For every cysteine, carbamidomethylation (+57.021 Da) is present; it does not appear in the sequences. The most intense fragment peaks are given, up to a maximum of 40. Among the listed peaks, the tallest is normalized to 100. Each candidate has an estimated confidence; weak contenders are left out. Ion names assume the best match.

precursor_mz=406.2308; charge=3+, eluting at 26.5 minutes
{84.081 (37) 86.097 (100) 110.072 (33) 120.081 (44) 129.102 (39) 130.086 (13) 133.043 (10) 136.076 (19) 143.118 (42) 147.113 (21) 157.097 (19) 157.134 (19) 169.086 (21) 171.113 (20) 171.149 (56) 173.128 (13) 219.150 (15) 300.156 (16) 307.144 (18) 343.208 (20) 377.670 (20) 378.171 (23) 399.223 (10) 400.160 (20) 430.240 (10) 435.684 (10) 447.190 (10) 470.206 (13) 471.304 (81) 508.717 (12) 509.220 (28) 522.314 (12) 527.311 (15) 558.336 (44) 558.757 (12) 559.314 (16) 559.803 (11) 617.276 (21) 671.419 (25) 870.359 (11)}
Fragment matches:
* 84.081 = immonium K-NH3
* 86.097 = immonium L/I
* 129.102 = a2
* 130.086 = y1-NH3
* 147.113 = y1
* 157.097 = b2
* 300.156 = internal GLE
* 399.223 = b4
* 447.190 = internal GLEM(ox)
* 471.304 = y4
* 558.336 = y5
* 671.419 = y6
Sequences that fit: {"VGLEM(ox)LSPARK": "99%"}
Mods: oxidation on M5; Matched intensity: 42%; Bonds covered: 6 of 10; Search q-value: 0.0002; Protein match: Electron transfer flavoprotein FAD-binding domain protein (etfA, B0MCQ6); Taxon: Anaerostipes caccae

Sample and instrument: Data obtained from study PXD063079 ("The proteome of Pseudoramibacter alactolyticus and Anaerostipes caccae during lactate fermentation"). Species in the dataset: Anaerostipes caccae and Pseudoramibacter alactolyticus. Sample conditions: material: cells; time: mid-exponential phase. Enzyme used for proteolysis: trypsin. Acquisition: HCD on Q Exactive.